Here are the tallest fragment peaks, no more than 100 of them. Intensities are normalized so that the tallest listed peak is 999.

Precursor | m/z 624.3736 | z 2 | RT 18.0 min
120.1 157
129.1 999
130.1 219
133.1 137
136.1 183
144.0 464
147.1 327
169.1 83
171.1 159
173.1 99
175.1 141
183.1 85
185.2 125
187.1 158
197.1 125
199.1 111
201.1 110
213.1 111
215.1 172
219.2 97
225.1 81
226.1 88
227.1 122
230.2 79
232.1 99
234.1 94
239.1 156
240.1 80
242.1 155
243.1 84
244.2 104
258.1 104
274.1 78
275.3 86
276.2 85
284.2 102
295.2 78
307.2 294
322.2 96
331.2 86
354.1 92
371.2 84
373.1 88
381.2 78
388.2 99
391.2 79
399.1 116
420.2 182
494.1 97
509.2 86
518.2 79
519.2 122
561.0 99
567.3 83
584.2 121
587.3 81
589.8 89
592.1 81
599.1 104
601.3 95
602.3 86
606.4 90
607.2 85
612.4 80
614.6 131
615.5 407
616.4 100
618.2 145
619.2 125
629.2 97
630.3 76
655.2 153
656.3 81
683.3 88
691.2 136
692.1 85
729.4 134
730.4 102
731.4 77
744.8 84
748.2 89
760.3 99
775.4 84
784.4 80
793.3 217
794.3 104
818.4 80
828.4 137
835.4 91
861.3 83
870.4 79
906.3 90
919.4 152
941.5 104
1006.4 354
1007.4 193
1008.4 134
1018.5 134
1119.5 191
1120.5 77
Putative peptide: KLSTSIVVLC[+57.0215]K 0.99
Mods: carbamidomethylation on C10
Calculated mass: 1246.7319 Da
Matched intensity: 30%
Bond coverage: 9 of 10
Order taken from the database: S5-I6
Fragment ions: 129.1 (y1-H2O+), 615.5 (prec-H2O++), 1006.4 (y9+), 147.1 (y1+), 1007.4 (y9+ M+1), 1119.5 (y10+), 420.2 (y3+), 242.1 (b2+), 919.4 (y8+), 618.2 (y5+), 828.4 (b8+), 729.4 (b7+), 519.2 (y4+), 941.5 (b9+), 225.1 (b2-NH3+), 818.4 (y7+), 612.4 (b6-H2O+), 1120.5 (y10+ M+1), 630.3 (b6+)

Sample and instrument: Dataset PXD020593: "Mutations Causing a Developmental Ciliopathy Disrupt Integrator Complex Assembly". The study covers Drosophila melanogaster and Homo sapiens. Proteins were subjected to digestion with trypsin. Instrument = Orbitrap Fusion. Fragment tolerance: 0.5 m/z.